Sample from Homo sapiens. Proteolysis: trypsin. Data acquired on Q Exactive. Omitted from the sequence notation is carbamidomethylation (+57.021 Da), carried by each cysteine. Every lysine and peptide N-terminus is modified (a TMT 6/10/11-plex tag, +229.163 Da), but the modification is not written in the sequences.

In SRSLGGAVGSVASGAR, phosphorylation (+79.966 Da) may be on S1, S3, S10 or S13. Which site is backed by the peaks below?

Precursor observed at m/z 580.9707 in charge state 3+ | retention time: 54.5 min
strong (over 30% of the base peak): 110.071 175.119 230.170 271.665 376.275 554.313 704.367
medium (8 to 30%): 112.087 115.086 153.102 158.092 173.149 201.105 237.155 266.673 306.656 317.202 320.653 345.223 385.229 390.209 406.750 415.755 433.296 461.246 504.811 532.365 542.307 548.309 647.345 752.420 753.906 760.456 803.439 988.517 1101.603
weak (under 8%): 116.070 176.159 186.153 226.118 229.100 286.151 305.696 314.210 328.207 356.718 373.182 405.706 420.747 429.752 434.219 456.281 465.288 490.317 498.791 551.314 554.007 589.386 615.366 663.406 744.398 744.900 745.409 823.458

The location is S3: SRS(ph)LGGAVGSVASGAR. A modification at S3 accounts for b2++ at 237.155 and b1+ at 317.202, whereas one at S1 does not. Localization to S3 is in line with y8+ at 704.367, y9+ at 803.439 and y12+ at 988.517; localization to S10 is not. Looking at y4+ at 390.209, y5+ at 461.246 and y8+ at 704.367, the match is with S3, not with S13.

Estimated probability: 0.99
Annotated peaks:
* 175.119 = y1+ +R
* 390.209 = y4+ +SGA
* 461.246 = y5+ +A
* 647.345 = y7+ +SV
* 704.367 = y8+ +G
* 803.439 = y9+ +V
* 988.517 = y12+ +GGA
* 1101.603 = y13+ +L
* 317.202 = b1+ +S
* 237.155 = b2++ +R
* 320.653 = b3++ +S(ph)
* 405.706 = b5++ +LG
* 434.219 = b6++ +G
* 158.092 = y1-NH3+
* 286.151 = y3-NH3+
* 373.182 = y4-NH3+
* 542.307 = y6-H2O+
* 271.665 = b3-H3PO4++
* 328.207 = b4-H3PO4++
* 356.718 = b5-H3PO4++
* 385.229 = b6-H3PO4++
* 420.747 = b7-H3PO4++
* 498.791 = b9-H3PO4++
* 548.309 = prec-H3PO4+++
* 112.087 = immonium R-NH3
* 230.170 = cleaved tag